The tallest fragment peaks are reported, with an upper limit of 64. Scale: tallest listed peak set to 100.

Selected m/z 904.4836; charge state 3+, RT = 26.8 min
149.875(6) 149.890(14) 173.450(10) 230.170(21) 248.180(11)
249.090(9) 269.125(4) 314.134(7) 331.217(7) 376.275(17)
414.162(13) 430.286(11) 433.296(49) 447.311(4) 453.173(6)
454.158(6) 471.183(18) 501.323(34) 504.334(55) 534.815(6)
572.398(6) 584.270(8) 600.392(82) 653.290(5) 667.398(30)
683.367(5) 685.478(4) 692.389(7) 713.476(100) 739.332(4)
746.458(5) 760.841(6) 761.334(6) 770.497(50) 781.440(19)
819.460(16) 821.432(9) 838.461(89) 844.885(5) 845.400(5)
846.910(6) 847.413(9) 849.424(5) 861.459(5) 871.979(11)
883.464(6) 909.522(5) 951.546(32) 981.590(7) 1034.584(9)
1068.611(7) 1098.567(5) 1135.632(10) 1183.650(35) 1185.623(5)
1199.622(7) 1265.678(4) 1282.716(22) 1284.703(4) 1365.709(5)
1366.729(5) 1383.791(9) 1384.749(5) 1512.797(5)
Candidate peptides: {"(+229.16)-TVAVIGPNSDVTETM(+15.99)IGNYAGK(+229.16)": "99%"}
PTMs: a TMT 6/10/11-plex tag on the N-terminus, oxidation on M15 and a TMT 6/10/11-plex tag on K22
Calculated mass: 2710.4253 Da
Explained intensity: 75%
Bond coverage: 17 of 21
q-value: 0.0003
Precursor neutral mass: 2710.429 Da
Residues the ladder does not order: P7-N8, S9-D10, T12-E13, T14-M15
Matched peaks:
230.170,whole tag
249.090,internal TM(+15.99)
269.125,internal GPN
331.217,b1
376.275,y1
414.162,internal PNSD
430.286,b2
433.296,y2
501.323,b3
504.334,y3
572.398,a4
600.392,b4
667.398,y4
685.478,a5
713.476,b5
770.497,b6
781.440,y5
821.432,y6-NH3
838.461,y6
951.546,y7
981.590,b8
1034.584,y8-CH4SO
1135.632,y9-CH4SO
1183.650,b10
1199.622,y9
1282.716,b11
1366.729,b12-NH3
1512.797,b13

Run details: Source organism: Arabidopsis thaliana. Recorded for this sample: material: seedling. Digestion enzyme: trypsin. Run on Q Exactive, fragmented with HCD.